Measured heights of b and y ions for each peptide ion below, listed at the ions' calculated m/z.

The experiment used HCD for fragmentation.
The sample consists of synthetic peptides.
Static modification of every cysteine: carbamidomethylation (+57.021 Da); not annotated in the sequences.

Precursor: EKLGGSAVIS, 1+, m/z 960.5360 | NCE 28
'258.145': 70 = b2
'371.229': 100 = b3
'485.272': 470 = b5
'572.304': 110 = b6
'643.341': 250 = b7
'703.398': 90 = y8
'742.409': 1000 = b8
'855.493': 950 = b9

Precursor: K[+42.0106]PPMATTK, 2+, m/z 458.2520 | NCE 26
'147.113': 130 = y1
'248.160': 40 = y2
'268.166': 200 = b2
'324.673': 90 = y6^2+
'349.208': 30 = y3
'365.218': 30 = b3
'373.199': 510 = y7^2+
'420.245': 40 = y4
'496.259': 20 = b4
'551.286': 30 = y5
'567.296': 30 = b5
'648.339': 1000 = y6
'745.391': 630 = y7
'769.391': 20 = b7

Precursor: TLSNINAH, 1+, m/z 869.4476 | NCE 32
'156.077': 1000 = y1
'215.139': 310 = b2
'227.114': 380 = y2
'341.157': 850 = y3
'416.214': 420 = b4
'454.241': 260 = y4
'529.298': 320 = b5
'643.341': 170 = b6
'655.316': 270 = y6
'714.378': 290 = b7

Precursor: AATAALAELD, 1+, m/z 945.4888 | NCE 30
'244.129': 300 = b3
'247.129': 130 = y2
'315.166': 510 = b4
'386.203': 1000 = b5
'499.287': 700 = b6
'570.325': 430 = b7
'699.367': 410 = b8

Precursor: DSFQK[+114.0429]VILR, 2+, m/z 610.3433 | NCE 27
'175.119': 420 = y1
'203.066': 110 = b2
'288.203': 510 = y2
'350.135': 70 = b3
'371.750': 10 = y5^2+
'401.287': 560 = y3
'435.780': 250 = y6^2+
'478.193': 110 = b4
'500.355': 690 = y4
'509.314': 1000 = y7^2+
'552.830': 260 = y8^2+
'720.331': 130 = b5
'742.493': 730 = y5
'819.400': 130 = b6
'870.552': 440 = y6
'932.484': 120 = b7
'1017.620': 100 = y7
'1045.568': 100 = b8

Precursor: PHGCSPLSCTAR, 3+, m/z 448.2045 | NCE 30
'175.119': 100 = y1
'235.119': 90 = b2
'246.156': 40 = y2
'254.121': 10 = y4^2+
'270.105': 40 = b5^2+
'297.637': 40 = y5^2+
'318.632': 220 = b6^2+
'347.204': 160 = y3
'402.705': 20 = y7^2+
'452.171': 50 = b4
'507.234': 280 = y4
'539.203': 490 = b5
'594.266': 1000 = y5
'636.256': 20 = b6
'707.350': 120 = y6
'749.340': 60 = b7
'804.403': 40 = y7

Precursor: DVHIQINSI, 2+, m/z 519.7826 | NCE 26
'110.071': 30 = Imm-H
'132.102': 500 = y1
'215.103': 40 = b2
'219.134': 870 = y2
'297.156': 70 = b5^2+
'333.177': 140 = y3
'352.162': 310 = b3
'353.698': 40 = b6^2+
'410.719': 130 = b7^2+
'454.235': 420 = b8^2+
'465.246': 350 = b4
'593.304': 1000 = b5
'706.388': 990 = b6
'820.431': 980 = b7
'907.463': 580 = b8

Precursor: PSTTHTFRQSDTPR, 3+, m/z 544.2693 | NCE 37
'175.119': 190 = y1
'185.092': 170 = b2
'272.172': 110 = y2
'286.140': 20 = b3
'373.219': 650 = y3
'430.223': 50 = y7^2+
'488.246': 60 = y4
'503.757': 70 = y8^2+
'554.281': 250 = y9^2+
'575.278': 70 = y5
'622.810': 350 = y10^2+
'673.334': 310 = y11^2+
'703.337': 90 = y6
'723.858': 490 = y12^2+
'728.844': 30 = b13^2+
'767.374': 1000 = y13^2+
'772.362': 50 = b7

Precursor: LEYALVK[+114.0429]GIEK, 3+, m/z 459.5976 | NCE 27
'147.113': 200 = y1
'243.134': 710 = b2
'276.155': 190 = y2
'344.703': 160 = y5^2+
'389.239': 60 = y3
'394.237': 200 = y6^2+
'406.197': 150 = b3
'446.261': 840 = y4
'450.779': 250 = y7^2+
'477.234': 320 = b4
'486.298': 110 = y8^2+
'567.830': 420 = y9^2+
'590.318': 250 = b5
'688.399': 1000 = y5
'689.387': 420 = b6
'787.467': 570 = y6
'900.551': 440 = y7
'971.588': 240 = y8
'988.546': 50 = b8

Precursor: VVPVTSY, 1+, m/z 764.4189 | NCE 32
'182.081': 150 = y1
'199.144': 140 = b2
'269.113': 110 = y2
'296.197': 180 = b3
'370.161': 360 = y3
'469.229': 30 = y4
'566.282': 1000 = y5
'665.350': 30 = y6

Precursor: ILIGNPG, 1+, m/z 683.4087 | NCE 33
'173.092': 1000 = y2
'227.175': 660 = b2
'287.135': 120 = y3
'340.259': 50 = b3
'344.156': 40 = y4
'397.281': 60 = b4
'457.241': 80 = y5
'511.324': 130 = b5
'570.325': 20 = y6
'608.377': 20 = b6

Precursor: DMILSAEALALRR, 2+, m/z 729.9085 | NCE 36
'175.119': 494 = y1
'247.075': 1000 = b2
'350.235': 148 = y6^2+
'360.159': 481 = b3
'444.304': 49 = y3
'450.275': 37 = y8^2+
'473.243': 62 = b4
'493.791': 74 = y9^2+
'515.341': 49 = y4
'550.333': 210 = y10^2+
'606.875': 148 = y11^2+
'628.425': 49 = y5
'672.395': 556 = y12^2+
'699.462': 74 = y6
'828.505': 74 = y7
'899.542': 99 = y8
'986.574': 247 = y9
'1099.658': 173 = y10
'1284.698': 86 = b12